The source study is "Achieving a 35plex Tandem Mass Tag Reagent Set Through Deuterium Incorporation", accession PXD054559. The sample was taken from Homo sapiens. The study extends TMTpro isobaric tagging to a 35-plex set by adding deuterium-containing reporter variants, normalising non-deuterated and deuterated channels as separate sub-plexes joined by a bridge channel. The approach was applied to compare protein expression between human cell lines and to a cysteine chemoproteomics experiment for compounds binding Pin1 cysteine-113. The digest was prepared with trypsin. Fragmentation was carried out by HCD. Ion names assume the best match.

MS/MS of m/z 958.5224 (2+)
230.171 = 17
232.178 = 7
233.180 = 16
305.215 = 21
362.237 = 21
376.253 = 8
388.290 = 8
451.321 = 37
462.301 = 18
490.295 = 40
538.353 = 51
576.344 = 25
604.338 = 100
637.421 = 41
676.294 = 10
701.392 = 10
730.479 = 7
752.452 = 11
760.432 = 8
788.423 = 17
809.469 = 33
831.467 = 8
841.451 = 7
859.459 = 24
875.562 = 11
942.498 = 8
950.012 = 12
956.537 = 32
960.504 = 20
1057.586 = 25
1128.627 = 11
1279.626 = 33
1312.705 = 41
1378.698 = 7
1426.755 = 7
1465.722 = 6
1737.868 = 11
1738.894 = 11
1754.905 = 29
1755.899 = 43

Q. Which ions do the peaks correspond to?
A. 451.321 [y1]; 538.353 [y2]; 637.421 [y3]; 752.452 [y4]; 809.469 [y5]; 956.537 [y6]; 1057.586 [y7]; 1128.627 [y8]; 1312.705 [y10]; 1426.755 [y11]; 362.237 [b1]; 490.295 [b2]; 604.338 [b3]; 701.392 [b4]; 788.423 [b5]; 859.459 [b6]; 960.504 [b7]; 1279.626 [b10]; 1378.698 [b11]; 1465.722 [b12]; 841.451 [b6-18]; 942.498 [b7-18]; 462.301 [a2]; 576.344 [a3]; 760.432 [a5]; 831.467 [a6]; 950.012 [precursor-17^2]; 305.215 [whole tag]

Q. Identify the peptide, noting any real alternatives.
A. (tmtpro)-GQNPSATFGDVSK(tmtpro) (prob. 0.99)

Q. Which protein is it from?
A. TOX high mobility group box family member 2 (TOX2, Q96NM4), residues 275 to 287.